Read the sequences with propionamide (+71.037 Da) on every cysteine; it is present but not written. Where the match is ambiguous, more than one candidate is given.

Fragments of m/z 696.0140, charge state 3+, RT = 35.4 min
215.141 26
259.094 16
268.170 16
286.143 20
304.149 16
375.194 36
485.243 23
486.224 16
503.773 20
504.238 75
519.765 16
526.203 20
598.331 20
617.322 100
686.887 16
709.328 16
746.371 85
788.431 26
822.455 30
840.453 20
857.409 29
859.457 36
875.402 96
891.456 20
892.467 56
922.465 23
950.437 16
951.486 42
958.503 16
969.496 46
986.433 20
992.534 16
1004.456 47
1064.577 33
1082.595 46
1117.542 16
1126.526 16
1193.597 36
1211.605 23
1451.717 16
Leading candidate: ELQARIEELEEELEAER (uncertain) / ELQARIEELEEEIEAER (uncertain)
These differ only by I and L, which have the same mass.
Observed mass: 2085.020 Da
Peak labels under the best match:
215.141,a2
259.094,internal-EE
375.194,y3
486.224,y4-H2O
504.238,y4
598.331,b5
617.322,y5
746.371,y6
822.455,b7-H2O
840.453,b7
857.409,y7-H2O
875.402,y7
922.465,y15++
951.486,b8-H2O
969.496,b8
986.433,y8-H2O
1004.456,y8
1064.577,b9-H2O
1082.595,b9
1117.542,y9
1193.597,b10-H2O
1211.605,b10
1451.717,b12-H2O

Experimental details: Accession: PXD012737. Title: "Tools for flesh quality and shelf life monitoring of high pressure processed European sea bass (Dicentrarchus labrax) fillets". Sample: Dicentrarchus labrax. Myofibrillar (Tris/DTT/SDS) or sarcoplasmic (Tris) muscle extracts, acrylamide alkylation, short-GeLC in-gel trypsin digestion, C18 cleanup; nanoLC ChromXP C18 45 min gradient, TripleTOF 5600, IDA library of pooled mixture then SWATH per pool. Sample conditions: run type: pooled QC. Proteolytic enzyme: trypsin. The instrument in this experiment was TripleTOF 5600.